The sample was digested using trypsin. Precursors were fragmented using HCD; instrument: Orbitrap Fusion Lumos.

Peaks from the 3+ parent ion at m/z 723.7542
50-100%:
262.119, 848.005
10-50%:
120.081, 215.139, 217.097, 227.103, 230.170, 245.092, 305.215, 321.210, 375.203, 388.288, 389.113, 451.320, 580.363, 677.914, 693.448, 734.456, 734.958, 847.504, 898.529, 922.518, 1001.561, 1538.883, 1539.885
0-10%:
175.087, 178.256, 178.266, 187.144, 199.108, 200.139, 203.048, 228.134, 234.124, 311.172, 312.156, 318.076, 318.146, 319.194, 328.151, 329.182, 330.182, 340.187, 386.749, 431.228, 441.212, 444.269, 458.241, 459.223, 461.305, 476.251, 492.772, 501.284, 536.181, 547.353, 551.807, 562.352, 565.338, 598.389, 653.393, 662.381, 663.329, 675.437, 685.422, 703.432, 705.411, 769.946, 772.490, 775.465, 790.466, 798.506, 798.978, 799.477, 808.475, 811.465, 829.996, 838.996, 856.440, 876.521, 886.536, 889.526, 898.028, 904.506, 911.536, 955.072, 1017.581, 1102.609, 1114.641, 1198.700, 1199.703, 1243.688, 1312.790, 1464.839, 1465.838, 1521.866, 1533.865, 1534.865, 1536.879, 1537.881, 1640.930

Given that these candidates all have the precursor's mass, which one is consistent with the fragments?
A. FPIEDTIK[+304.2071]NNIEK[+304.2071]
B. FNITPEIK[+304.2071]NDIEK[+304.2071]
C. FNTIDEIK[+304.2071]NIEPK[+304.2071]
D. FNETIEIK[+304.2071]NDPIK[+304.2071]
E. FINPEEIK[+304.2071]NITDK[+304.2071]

Selected: B, FNITPEIK[+304.2071]NDIEK[+304.2071].

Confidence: 99%
Peak labels:
| m/z | ion |
|---|---|
| 451.320 | y1 |
| 580.363 | y2 |
| 693.448 | y3 |
| 808.475 | y4 |
| 922.518 | y5 |
| 677.914 | y6²⁺ |
| 734.456 | y7²⁺ |
| 798.978 | y8²⁺ |
| 847.504 | y9²⁺ |
| 898.028 | y10²⁺ |
| 262.119 | b2 |
| 375.203 | b3 |
| 476.251 | b4 |
| 562.352 | y2-H2O |
| 675.437 | y3-H2O |
| 790.466 | y4-H2O |
| 904.506 | y5-H2O |
| 838.996 | y9-NH3²⁺ |
| 245.092 | b2-NH3 |
| 458.241 | b4-H2O |
| 459.223 | b4-NH3 |
| 234.124 | a2 |
| 187.144 | int. IT-CO |
| 199.108 | int. TP |
| 200.139 | int. NI-CO |
| 215.139 | int. IT |
| 227.103 | int. PE |
| 228.134 | int. NI |
| 311.172 | int. NIT-H2O |
| 328.151 | int. TPE |
| 329.182 | int. NIT |
| 340.187 | int. PEI |
| 547.353 | int. K[+304.2071]N |
| 662.381 | int. K[+304.2071]ND |
| 772.490 | int. PEIK[+304.2071] |
| 775.465 | int. IK[+304.2071]ND |
| 886.536 | int. PEIK[+304.2071]N |
| 1001.561 | int. PEIK[+304.2071]ND |
| 120.081 | immonium F |
| 305.215 | whole tag |
| 734.958 | y7²⁺+i |
| 799.477 | y8²⁺+i |
| 848.005 | y9²⁺+i |
| 898.529 | y10²⁺+i |